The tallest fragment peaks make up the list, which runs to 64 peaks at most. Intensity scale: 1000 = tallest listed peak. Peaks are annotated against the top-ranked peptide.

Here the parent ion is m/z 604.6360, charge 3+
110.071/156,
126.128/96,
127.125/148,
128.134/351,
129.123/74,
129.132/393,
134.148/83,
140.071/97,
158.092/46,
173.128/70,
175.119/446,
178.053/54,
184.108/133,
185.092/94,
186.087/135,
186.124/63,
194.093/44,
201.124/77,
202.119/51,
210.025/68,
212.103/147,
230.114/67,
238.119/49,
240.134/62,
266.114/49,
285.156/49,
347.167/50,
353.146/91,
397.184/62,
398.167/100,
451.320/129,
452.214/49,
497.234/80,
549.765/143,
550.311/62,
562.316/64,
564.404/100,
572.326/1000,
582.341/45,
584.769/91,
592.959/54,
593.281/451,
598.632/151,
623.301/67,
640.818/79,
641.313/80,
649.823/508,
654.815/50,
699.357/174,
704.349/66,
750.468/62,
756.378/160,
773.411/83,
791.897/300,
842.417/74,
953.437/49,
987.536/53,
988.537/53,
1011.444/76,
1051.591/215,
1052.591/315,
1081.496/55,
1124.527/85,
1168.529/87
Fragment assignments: immonium H 110.071, y_1-NH3 158.092, int LS-CO 173.128, y_1 175.119, int AN 186.087, int LS 201.124, a_2 202.119, b_2-H2O 212.103, b_2 230.114, int ANV 285.156, y_3 347.167, b_4-H2O 397.184, b_4-NH3 398.167, b_5-NH3 497.234, y_10++ 549.765, y_11-NH3++ 584.769, y_11++ 593.281, precursor-H2O+++ 598.632, y_5-NH3 623.301, y_12-H2O++ 640.818, y_12-NH3++ 641.313, y_12++ 649.823, y_13++ 699.357, y_14++ 756.378, y_15++ 791.897, y_16++ 842.417, y_8-NH3 953.437, y_10-NH3 1081.496, y_11-NH3 1168.529
Likeliest peptide: QTANVLSGAC(+57.02)GLHRGDR - confident
Precursor error: +0.3 ppm
Intensity explained: 47%
Source protein: Acyl-coenzyme A synthetase ACSM2, mitochondrial (Acsm2, Q8K0L3)
Taxon: Mus musculus
Precursor neutral mass: 1810.886 Da
Order taken from the database: G8-R14, G15-D16

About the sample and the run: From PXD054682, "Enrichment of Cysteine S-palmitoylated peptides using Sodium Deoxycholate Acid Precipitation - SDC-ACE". The study's record names Acyrthosiphon pisum and Mus musculus. Sample details: material: tissue membrane protein fraction (pooled TMT mix of six tissues); tmt channels: kidney, heart, brain, liver, brown adipose tissue, white adipose tissue (2 replicates each), tissue mixture; extract: SDC-ACE enriched de-palmitoylated peptides; method: TMTpro labelling, high pH RP fractionation, Orbitrap Exploris 480, HCD; fraction: high pH fraction 02. The protease here was trypsin. Fragmentation: HCD.